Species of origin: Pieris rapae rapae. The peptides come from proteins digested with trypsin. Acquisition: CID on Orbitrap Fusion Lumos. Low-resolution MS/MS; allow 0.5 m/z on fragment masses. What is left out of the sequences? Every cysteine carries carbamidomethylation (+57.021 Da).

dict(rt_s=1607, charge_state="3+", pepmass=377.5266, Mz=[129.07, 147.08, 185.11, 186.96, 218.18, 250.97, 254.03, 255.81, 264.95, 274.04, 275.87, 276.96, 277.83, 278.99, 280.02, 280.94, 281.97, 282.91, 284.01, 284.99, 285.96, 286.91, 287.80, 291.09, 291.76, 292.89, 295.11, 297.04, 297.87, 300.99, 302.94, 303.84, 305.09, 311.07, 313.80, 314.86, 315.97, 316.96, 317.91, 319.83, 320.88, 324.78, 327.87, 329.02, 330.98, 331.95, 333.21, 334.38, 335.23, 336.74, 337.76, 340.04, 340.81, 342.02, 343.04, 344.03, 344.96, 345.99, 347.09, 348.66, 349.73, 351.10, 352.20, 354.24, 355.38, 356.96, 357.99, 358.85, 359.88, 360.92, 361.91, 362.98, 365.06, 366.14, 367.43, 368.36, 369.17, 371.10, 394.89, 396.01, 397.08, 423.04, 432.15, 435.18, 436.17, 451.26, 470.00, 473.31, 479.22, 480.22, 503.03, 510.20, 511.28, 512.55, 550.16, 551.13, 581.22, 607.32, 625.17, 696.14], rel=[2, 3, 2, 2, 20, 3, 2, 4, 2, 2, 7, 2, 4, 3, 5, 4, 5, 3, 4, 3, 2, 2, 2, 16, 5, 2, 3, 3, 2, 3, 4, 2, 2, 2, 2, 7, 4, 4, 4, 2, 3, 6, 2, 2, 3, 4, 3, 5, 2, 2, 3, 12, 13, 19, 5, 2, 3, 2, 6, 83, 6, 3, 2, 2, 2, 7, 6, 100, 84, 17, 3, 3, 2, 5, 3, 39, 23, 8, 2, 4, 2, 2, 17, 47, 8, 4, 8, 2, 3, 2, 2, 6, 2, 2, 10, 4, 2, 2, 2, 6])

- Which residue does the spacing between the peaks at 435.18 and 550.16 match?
  Between the peaks lies a gap of 114.98, matching aspartate (D), for which the residue mass is 115.03.

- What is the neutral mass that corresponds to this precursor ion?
  Result 1129.558 Da; calc: (m/z − 1.00728) × 3.

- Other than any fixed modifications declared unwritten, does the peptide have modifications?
  None.

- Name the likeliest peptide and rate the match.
  #1 RPAANADPYR - highly likely, 95%

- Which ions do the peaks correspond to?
  y3 = 435.18 | y3^2 = 218.18 | y4 = 550.16 | y6^2 = 368.36 | b2 = 254.03 | b5 = 510.20 | b6^2 = 291.09 | b7^2 = 348.66 | b7-18^2 or b7-17^2 = 340.04 | y3+i = 436.17 | b5+i = 511.28 | y4+i = 551.13

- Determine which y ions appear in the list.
  y3, y4 and y6.

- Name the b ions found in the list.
  b2, b5, b6 and b7.

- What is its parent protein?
  glutamine synthetase (PIBRA_LOCUS3624, A0A9P0T4N0, Pieris brassicae), residues 406 to 415; number of other genes with the same peptide: 1.